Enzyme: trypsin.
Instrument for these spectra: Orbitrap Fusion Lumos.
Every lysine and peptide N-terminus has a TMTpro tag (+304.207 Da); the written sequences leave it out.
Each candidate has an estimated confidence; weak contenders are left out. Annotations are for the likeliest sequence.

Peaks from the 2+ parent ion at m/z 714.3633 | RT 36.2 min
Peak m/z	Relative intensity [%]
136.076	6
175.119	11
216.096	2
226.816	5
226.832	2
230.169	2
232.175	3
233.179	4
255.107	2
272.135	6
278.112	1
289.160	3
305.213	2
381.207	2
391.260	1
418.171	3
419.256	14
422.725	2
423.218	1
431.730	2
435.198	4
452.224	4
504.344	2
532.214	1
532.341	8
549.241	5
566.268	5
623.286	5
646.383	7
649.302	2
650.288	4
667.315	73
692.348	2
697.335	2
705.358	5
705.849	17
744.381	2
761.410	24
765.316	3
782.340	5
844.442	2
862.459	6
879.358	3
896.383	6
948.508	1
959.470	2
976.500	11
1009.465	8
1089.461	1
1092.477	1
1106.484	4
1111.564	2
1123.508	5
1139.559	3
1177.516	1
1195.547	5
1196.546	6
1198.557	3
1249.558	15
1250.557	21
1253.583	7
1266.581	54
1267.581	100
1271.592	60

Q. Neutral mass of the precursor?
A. In daltons, 1426.712, from (m/z − 1.00728) × 2.

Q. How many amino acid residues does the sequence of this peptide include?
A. 9 residues in total.

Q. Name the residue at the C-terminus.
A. Arginine, R.

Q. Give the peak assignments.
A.
175.119,y1
289.160,y2
452.224,y3
566.268,y4
667.315,y5
782.340,y6
896.383,y7
1009.465,y8
419.256,b1
532.341,b2
646.383,b3
761.410,b4
862.459,b5
976.500,b6
1139.559,b7
272.135,y2-NH3
435.198,y3-NH3
549.241,y4-NH3
649.302,y5-H2O
650.288,y5-NH3
765.316,y6-NH3
879.358,y7-NH3
744.381,b4-NH3
844.442,b5-H2O
959.470,b6-NH3
391.260,a1
504.344,a2
948.508,a6
1111.564,a7
705.358,parent-H2O²⁺
705.849,parent-NH3²⁺
216.096,internal TN
278.112,internal NY
136.076,imm. Y
305.213,whole tag

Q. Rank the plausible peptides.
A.
#1 NLNDTNYNR, 99%

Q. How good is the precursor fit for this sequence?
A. The m/z calculates to 714.3635, so the error is -0.3 ppm.

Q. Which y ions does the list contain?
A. y1, y2, y3, y4, y5, y6, y7 and y8.